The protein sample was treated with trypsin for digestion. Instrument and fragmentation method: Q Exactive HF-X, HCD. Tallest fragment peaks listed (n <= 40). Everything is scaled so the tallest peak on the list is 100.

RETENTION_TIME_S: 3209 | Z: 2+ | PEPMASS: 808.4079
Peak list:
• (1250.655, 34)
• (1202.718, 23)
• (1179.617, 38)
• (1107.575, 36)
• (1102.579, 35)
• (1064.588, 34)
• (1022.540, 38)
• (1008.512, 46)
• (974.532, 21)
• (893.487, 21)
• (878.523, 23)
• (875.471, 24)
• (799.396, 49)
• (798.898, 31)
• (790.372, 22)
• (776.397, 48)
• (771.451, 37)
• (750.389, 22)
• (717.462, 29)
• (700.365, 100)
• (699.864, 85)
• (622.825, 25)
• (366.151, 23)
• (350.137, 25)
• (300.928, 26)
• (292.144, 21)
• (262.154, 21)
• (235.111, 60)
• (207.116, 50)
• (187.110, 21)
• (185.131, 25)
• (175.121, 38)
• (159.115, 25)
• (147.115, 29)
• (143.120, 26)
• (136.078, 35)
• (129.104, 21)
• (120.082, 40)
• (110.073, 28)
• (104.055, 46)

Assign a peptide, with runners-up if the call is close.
{"AYMADGEYLQLVSR": "90%"}

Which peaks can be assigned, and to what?
175.121 [y1]; 262.154 [y2]; 878.523 [y7]; 1064.588 [y9]; 1179.617 [y10]; 1250.655 [y11]; 235.111 [b2]; 366.151 [b3]; 207.116 [a2]; 799.396 [prec-H2O^2]; 350.137 [int GEY]; 104.055 [imm. M]; 136.078 [imm. Y]

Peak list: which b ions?
b2 and b3.

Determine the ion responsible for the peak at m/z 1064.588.
The m/z 1064.588 peak is y9, meaning the last 9 residues (GEYLQLVSR), charge 1+.

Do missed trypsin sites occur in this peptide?
None present.

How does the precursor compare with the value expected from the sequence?
The expected m/z is 808.3929, making the error +18.6 ppm.